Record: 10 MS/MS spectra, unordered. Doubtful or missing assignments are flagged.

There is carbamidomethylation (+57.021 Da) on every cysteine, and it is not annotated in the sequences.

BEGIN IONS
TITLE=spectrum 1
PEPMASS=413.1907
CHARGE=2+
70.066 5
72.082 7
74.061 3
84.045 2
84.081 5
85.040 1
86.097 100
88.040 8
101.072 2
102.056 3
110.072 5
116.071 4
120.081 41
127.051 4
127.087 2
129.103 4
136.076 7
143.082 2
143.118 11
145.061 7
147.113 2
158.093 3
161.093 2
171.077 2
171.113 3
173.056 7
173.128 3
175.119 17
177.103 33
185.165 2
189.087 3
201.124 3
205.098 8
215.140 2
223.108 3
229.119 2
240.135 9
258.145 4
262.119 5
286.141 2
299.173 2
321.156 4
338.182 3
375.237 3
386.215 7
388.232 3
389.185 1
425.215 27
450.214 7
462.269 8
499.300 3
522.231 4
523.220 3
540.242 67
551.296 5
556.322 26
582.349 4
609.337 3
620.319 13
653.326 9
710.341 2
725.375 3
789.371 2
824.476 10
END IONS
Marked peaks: [(175.119, "y1 +R"), (338.182, "y2 +Y"), (425.215, "y3 +S"), (540.242, "y4 +D"), (653.326, "y5 +L"), (710.341, "y6 +G"), (173.056, "b2 +DG"), (286.141, "b3 +L"), (158.093, "y1-NH3"), (321.156, "y2-NH3"), (522.231, "y4-H2O"), (523.220, "y4-NH3"), (88.040, "a1"), (145.061, "a2"), (258.145, "a3"), (143.118, "internal-GL-CO"), (171.113, "internal-GL"), (201.124, "internal-LD-CO"), (229.119, "internal-LD"), (86.097, "L/I immonium"), (136.076, "Y immonium")]
Shortlist: {"DGLDSYR": "strong, 95%"}

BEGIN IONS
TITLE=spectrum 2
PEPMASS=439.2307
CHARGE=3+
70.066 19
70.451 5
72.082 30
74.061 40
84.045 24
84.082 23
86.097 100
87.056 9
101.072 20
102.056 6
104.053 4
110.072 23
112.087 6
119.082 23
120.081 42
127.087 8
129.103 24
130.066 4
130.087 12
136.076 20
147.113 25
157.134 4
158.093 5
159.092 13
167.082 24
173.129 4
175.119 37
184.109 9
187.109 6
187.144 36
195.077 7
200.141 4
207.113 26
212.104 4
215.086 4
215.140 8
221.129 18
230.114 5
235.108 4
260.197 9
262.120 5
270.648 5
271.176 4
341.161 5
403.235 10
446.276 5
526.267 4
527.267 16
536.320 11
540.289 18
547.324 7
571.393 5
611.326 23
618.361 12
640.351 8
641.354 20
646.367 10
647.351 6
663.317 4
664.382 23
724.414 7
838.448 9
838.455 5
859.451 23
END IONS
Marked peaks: no ion series assigned
Shortlist: no peptide assigned

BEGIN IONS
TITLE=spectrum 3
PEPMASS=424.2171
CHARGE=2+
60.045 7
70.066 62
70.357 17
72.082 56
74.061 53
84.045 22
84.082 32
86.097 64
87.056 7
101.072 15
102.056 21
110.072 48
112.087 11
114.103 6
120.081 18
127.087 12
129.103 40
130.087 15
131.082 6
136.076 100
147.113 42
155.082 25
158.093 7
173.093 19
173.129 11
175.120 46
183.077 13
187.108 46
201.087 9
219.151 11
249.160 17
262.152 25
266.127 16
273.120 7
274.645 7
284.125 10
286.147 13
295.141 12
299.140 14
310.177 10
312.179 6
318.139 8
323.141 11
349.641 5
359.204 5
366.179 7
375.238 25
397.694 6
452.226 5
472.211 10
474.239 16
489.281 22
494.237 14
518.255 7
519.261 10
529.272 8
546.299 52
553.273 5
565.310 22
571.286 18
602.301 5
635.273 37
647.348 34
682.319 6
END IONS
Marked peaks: [(175.120, "y1 +R"), (262.152, "y2 +S"), (375.238, "y3 +L"), (489.281, "y4 +N"), (546.299, "y5 +G"), (647.348, "y6 +T"), (201.087, "b2 +EA"), (158.093, "y1-NH3"), (529.272, "y5-NH3"), (183.077, "b2-H2O"), (284.125, "b3-H2O"), (102.056, "a1"), (173.093, "a2"), (273.120, "internal-TGN"), (60.045, "S immonium"), (74.061, "T immonium"), (84.045, "E-H2O immonium"), (86.097, "L/I immonium"), (87.056, "N immonium"), (112.087, "R-NH3 immonium")]
Shortlist: {"EATGNLSR": "strong, 95%"}

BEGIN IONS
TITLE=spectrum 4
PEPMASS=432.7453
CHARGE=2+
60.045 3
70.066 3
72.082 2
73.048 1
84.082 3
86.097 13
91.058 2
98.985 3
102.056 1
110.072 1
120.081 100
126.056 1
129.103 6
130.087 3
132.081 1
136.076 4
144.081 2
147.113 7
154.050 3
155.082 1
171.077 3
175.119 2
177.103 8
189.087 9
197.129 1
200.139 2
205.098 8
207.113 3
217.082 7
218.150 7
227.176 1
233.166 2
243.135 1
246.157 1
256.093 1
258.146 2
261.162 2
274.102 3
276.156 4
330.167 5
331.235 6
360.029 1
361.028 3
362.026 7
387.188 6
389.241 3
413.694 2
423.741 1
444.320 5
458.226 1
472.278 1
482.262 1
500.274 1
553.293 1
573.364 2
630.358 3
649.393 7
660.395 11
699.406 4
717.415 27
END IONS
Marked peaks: [(147.113, "y1 +K"), (218.150, "y2 +A"), (331.235, "y3 +L"), (444.320, "y4 +L"), (573.364, "y5 +E"), (660.395, "y6 +S"), (717.415, "y7 +G"), (205.098, "b2 +FG"), (129.103, "y1-H2O"), (130.087, "y1-NH3"), (200.139, "y2-H2O"), (699.406, "y7-H2O"), (177.103, "a2"), (423.741, "prec-H2O^2+"), (189.087, "internal-SE-CO"), (217.082, "internal-SE"), (227.176, "internal-LL"), (243.135, "internal-EL"), (256.093, "internal-GSE-H2O"), (274.102, "internal-GSE"), (330.167, "internal-SEL"), (387.188, "internal-GSEL"), (60.045, "S immonium"), (84.082, "K-NH3 immonium"), (86.097, "L/I immonium"), (102.056, "E immonium"), (120.081, "F immonium")]
Shortlist: {"FGSELLAK": "very strong, 99%"}

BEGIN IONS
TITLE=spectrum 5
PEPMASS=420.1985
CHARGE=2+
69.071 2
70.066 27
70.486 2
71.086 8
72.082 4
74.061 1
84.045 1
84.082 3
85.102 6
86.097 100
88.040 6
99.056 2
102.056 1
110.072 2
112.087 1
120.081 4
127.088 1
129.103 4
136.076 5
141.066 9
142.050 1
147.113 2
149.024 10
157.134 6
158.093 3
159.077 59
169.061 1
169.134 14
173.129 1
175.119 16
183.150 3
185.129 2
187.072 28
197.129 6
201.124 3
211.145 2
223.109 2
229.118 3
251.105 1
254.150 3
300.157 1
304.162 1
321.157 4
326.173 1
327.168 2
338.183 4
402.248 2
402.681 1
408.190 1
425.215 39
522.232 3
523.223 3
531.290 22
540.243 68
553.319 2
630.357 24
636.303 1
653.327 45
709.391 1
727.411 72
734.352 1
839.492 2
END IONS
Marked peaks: [(175.119, "y1 +R"), (338.183, "y2 +Y"), (425.215, "y3 +S"), (540.243, "y4 +D"), (653.327, "y5 +L"), (327.168, "y5^2+"), (187.072, "b2 +DA"), (300.157, "b3 +L"), (158.093, "y1-NH3"), (321.157, "y2-NH3"), (408.190, "y3-NH3"), (522.232, "y4-H2O"), (636.303, "y5-NH3"), (169.061, "b2-H2O"), (88.040, "a1"), (159.077, "a2"), (157.134, "internal-AL-CO"), (185.129, "internal-AL"), (201.124, "internal-LD-CO"), (223.109, "internal-SY-CO"), (229.118, "internal-LD"), (251.105, "internal-SY"), (86.097, "L/I immonium"), (112.087, "R-NH3 immonium"), (136.076, "Y immonium")]
Shortlist: {"DALDSYR": "moderate, 80%", "anything else": "very weak, 20%"}

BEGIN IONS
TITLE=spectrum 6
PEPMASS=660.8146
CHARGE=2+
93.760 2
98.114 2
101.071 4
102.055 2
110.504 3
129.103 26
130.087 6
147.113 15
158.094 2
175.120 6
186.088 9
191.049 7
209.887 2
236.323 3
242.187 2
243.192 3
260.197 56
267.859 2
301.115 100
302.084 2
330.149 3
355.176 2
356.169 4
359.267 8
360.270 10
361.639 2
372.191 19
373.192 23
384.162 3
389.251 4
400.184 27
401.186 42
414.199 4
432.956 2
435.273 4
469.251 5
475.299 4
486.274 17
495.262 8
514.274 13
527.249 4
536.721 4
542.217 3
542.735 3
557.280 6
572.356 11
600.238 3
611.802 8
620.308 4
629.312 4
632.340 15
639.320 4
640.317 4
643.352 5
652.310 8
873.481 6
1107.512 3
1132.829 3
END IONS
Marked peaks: no ion series assigned
Shortlist: unidentified

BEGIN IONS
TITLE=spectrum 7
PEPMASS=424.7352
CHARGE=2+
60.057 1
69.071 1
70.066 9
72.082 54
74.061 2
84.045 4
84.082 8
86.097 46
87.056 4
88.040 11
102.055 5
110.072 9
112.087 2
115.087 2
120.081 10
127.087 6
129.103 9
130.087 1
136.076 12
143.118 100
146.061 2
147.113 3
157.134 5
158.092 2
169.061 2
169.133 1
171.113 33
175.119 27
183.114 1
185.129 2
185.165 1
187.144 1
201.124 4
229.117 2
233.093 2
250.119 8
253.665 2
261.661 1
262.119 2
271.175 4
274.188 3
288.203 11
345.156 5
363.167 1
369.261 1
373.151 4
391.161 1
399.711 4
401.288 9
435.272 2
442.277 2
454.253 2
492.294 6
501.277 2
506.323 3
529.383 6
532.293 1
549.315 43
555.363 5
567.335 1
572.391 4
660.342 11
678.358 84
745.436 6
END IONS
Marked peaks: [(175.119, "y1 +R"), (288.203, "y2 +L"), (435.272, "y3 +F"), (492.294, "y4 +G"), (549.315, "y5 +G"), (678.358, "y6 +E"), (171.113, "b2 +AV"), (158.092, "y1-NH3"), (271.175, "y2-NH3"), (532.293, "y5-NH3"), (660.342, "y6-H2O"), (143.118, "a2"), (201.124, "internal-VE-CO"), (229.117, "internal-VE"), (262.119, "internal-GGF"), (391.161, "internal-EGGF"), (72.082, "V immonium"), (84.045, "E-H2O immonium"), (86.097, "L/I immonium"), (102.055, "E immonium"), (112.087, "R-NH3 immonium"), (120.081, "F immonium")]
Shortlist: {"AVEGGFLR": "strong, 95%"}

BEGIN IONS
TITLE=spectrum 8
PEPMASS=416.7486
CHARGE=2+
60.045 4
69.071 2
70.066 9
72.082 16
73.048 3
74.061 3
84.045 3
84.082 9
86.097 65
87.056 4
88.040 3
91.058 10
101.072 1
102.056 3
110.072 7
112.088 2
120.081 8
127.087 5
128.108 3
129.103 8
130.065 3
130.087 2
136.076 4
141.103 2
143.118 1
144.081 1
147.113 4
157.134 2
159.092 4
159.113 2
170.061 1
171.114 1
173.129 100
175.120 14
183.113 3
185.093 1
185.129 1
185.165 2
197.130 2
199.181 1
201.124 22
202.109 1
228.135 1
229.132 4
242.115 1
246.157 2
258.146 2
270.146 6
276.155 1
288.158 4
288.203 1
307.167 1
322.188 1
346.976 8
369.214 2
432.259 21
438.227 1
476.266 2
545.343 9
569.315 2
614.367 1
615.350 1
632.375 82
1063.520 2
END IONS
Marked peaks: [(175.120, "y1 +R"), (246.157, "y2 +A"), (432.259, "y4 +SV"), (545.343, "y5 +I"), (632.375, "y6 +S"), (201.124, "b2 +SI"), (288.158, "b3 +S"), (229.132, "y2-NH3"), (614.367, "y6-H2O"), (615.350, "y6-NH3"), (183.113, "b2-H2O"), (270.146, "b3-H2O"), (60.045, "a1"), (173.129, "a2"), (143.118, "internal-VA-CO"), (171.114, "internal-VA"), (258.146, "internal-SVA"), (72.082, "V immonium"), (86.097, "L/I immonium"), (112.088, "R-NH3 immonium")]
Shortlist: {"SISISVAR": "moderate, 80%", "anything else": "very weak, 20%"}

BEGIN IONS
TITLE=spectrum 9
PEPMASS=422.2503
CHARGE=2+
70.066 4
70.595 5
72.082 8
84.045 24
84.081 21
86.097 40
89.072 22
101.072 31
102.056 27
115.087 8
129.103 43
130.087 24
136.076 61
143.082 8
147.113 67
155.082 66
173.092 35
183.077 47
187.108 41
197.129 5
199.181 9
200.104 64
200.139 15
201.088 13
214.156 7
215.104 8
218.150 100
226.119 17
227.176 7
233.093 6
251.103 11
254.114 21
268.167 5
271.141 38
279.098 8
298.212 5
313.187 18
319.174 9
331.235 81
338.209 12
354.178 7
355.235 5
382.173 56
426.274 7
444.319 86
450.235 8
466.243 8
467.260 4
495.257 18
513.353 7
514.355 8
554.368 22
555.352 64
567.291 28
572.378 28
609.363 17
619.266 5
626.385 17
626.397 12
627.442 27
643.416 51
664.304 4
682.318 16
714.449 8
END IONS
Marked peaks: [(147.113, "y1 +K"), (218.150, "y2 +A"), (331.235, "y3 +L"), (444.319, "y4 +I"), (572.378, "y5 +Q"), (643.416, "y6 +A"), (714.449, "y7 +A"), (201.088, "b2 +EA"), (129.103, "y1-H2O"), (130.087, "y1-NH3"), (200.139, "y2-H2O"), (555.352, "y5-NH3"), (626.385, "y6-NH3"), (183.077, "b2-H2O"), (254.114, "b3-H2O"), (382.173, "b4-H2O"), (495.257, "b5-H2O"), (102.056, "a1"), (173.092, "a2"), (115.087, "internal-AA-CO"), (143.082, "internal-AA"), (199.181, "internal-IL-CO"), (200.104, "internal-AQ"), (227.176, "internal-IL"), (271.141, "internal-AAQ"), (298.212, "internal-ILA"), (313.187, "internal-AQI"), (355.235, "internal-QIL"), (426.274, "internal-AQIL"), (84.045, "E-H2O immonium"), (84.081, "K-NH3 immonium"), (86.097, "L/I immonium"), (101.072, "Q immonium")]
Shortlist: {"EAAQILAK": "very strong, 99%"}

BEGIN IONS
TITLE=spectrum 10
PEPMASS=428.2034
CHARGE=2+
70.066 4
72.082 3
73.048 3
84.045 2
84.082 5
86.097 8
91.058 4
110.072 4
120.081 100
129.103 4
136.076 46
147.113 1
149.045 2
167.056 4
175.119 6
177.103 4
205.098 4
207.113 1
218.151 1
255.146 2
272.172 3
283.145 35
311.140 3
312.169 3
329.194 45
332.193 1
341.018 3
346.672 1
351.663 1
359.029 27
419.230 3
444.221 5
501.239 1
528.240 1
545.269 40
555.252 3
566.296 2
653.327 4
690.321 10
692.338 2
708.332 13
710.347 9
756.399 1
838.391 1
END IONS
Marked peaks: [(175.119, "y1 +R"), (272.172, "y2 +P"), (329.194, "y3 +G"), (444.221, "y4 +D"), (545.269, "y5 +T"), (708.332, "y6 +Y"), (311.140, "b2 +FY"), (255.146, "y2-NH3"), (312.169, "y3-NH3"), (528.240, "y5-NH3"), (690.321, "y6-H2O"), (283.145, "a2"), (70.066, "P immonium"), (120.081, "F immonium"), (136.076, "Y immonium")]
Shortlist: {"FYTDGPR": "very strong, 98%"}

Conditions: Sample organism: Enterobacter cloacae. The proteins had been digested by trypsin. For these measurements the instrument was Q Exactive Plus. Note that fragments of known charge are reported as if singly charged.